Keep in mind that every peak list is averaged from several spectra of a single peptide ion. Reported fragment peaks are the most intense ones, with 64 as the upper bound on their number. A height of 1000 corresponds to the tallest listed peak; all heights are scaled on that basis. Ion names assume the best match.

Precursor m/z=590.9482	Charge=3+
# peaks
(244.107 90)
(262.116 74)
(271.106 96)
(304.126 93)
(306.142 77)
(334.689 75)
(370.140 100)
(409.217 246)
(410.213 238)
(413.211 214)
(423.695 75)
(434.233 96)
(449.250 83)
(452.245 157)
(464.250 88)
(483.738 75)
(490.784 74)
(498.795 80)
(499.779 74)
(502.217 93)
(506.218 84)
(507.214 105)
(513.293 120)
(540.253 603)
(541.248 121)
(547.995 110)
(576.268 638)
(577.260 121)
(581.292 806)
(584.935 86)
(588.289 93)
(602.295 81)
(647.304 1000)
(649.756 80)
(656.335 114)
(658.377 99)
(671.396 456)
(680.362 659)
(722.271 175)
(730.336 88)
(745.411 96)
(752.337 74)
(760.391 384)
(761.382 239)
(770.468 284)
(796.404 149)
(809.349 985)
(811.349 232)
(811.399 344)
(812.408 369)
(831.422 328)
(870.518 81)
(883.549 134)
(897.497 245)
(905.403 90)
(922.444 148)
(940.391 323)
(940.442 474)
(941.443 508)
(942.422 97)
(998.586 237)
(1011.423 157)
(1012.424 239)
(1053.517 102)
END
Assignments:
* 413.21 = y4
* 576.27 = y5 +Y
* 647.30 = y6 +A
* 760.39 = y7 +L
* 831.42 = y8 +A
* 409.22 = b4
* 540.25 = b5 +M
* 752.34 = b7 +PD
* 809.35 = b8 +G
* 940.39 = b9 +M
* 1011.42 = b10 +A
* 506.22 = b10^2
* 584.94 = prec-18^3
* 306.14 = int(AYA)
* 541.25 = b5 13C
* 761.38 = y7 13C
Putative peptide: HTAVMPDGMALAYAVSH, probability 0.99
Mods: none | Calculated mass: 1769.8229 Da | Bond coverage: 9 of 16

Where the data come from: The sample originates from Zea mays. Fragmentation method: CID.